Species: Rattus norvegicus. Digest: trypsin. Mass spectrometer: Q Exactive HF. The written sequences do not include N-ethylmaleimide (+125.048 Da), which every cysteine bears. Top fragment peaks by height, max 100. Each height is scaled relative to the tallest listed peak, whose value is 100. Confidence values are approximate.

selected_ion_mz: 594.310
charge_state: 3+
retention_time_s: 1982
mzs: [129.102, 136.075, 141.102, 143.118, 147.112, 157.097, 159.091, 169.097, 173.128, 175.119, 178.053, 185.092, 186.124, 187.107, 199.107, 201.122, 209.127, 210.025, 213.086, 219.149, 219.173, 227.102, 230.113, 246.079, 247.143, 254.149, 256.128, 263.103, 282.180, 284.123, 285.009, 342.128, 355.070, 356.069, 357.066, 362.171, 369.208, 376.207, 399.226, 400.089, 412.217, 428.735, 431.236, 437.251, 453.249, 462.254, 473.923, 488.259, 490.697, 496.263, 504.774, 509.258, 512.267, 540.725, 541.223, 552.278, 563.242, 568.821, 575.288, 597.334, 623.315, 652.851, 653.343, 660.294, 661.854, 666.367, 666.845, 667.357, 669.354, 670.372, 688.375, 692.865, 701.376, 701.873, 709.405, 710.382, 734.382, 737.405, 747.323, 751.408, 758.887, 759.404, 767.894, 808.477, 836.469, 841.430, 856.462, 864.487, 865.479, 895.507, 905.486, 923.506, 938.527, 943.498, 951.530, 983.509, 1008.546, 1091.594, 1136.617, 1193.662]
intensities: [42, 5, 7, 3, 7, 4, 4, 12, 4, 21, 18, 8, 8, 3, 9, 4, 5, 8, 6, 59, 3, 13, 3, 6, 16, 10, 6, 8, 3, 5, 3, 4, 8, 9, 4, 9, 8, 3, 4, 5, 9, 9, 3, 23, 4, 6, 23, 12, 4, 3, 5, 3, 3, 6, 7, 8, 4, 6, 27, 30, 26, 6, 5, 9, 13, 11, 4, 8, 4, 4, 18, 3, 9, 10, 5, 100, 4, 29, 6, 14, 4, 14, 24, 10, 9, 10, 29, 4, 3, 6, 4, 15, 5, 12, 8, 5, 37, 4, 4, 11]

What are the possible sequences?
VFDPEGKGSLKADYVR
Estimated probability: 99%
Other contenders: n/a

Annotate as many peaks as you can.
710.38 is y13++; 219.15 is a2; 1008.55 is y9; 597.33 is y11++; 623.32 is y5; 767.89 is y14++; 437.25 is y3; 473.92 is y13+++; 175.12 is y1; 247.14 is b2; 751.41 is y6; 227.10 is PE internal; 661.85 is y12++; 1193.66 is y11; 841.43 is y15++; 701.87 is y13-NH3++; 362.17 is b3; 412.22 is PEGK internal; 701.38 is y13-H2O++; 199.11 is PE-CO internal; 263.10 is FD internal; 185.09 is DP-CO internal; 186.12 is GK internal; 951.53 is y8; 552.28 is y4; 652.85 is y12-H2O++; 568.82 is y10++; 213.09 is DP internal; 284.12 is PEG internal; 653.34 is y12-NH3++; 504.77 is y9++; 136.08 is imm(Y); 758.89 is y14-H2O++; 342.13 is DPE internal; 173.13 is SL-CO internal; 864.49 is y7; 734.38 is y6-NH3; 201.12 is SL internal; 496.26 is y9-NH3++; 376.21 is y6++; 512.27 is y14+++